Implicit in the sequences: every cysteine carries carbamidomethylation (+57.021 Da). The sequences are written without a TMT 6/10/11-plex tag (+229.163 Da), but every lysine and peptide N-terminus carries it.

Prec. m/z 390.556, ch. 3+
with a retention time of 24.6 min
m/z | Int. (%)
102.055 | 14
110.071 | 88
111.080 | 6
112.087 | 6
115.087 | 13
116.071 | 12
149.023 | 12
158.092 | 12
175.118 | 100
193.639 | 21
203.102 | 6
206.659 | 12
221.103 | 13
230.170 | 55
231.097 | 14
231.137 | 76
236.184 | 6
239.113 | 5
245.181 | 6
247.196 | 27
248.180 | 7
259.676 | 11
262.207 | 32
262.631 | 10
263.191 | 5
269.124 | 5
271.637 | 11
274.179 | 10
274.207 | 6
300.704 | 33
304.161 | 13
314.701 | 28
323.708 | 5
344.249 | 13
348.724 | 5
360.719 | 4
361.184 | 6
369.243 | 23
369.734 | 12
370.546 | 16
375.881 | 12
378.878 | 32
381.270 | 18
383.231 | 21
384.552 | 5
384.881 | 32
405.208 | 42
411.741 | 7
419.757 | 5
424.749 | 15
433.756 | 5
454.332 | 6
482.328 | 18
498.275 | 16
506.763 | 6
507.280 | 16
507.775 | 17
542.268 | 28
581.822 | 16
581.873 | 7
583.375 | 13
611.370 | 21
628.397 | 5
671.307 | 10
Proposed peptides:
- RLEHTER (0.99)
Elemental formula: C46[13C]4H85N16[15N]O15
Calculated mass: 1168.6516 Da
Intensity explained: 54%
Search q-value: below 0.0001
Protein: Ribonucleoprotein PTB-binding 1 (Raver1, Q9CW46)
Species: Mus musculus
Observed mass: 1168.646 Da
Order taken from the database: none
Peak assignments:
175.12 y1
110.07 imm. H
230.17 whole tag
405.21 y3
384.88 p-NH3+++
314.70 b3++
542.27 y4
193.64 b1++
611.37 b3-NH3
383.23 b4++
482.33 b2-NH3
498.28 b6++
424.75 b5-H2O++
231.10 internal TE
102.06 imm. E
304.16 y2
221.10 internal HT-H2O
158.09 y1-NH3
271.64 y4++
262.63 y4-H2O++
671.31 y5
203.10 internal TE-CO
112.09 imm. R-NH3
239.11 internal HT
384.55 p-H2O+++
433.76 b5++
628.40 b3

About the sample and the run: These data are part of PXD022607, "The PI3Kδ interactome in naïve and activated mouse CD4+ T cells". The analysed material came from Mus musculus. Recorded for this sample: material: CD4+ T cell blasts; extract: streptavidin affinity purification; mixed: p110δ-AviTag vs control pull-down, unstimulated vs TCR-stimulated. Protease used: trypsin. Instrument: Q Exactive Plus; fragmentation: HCD.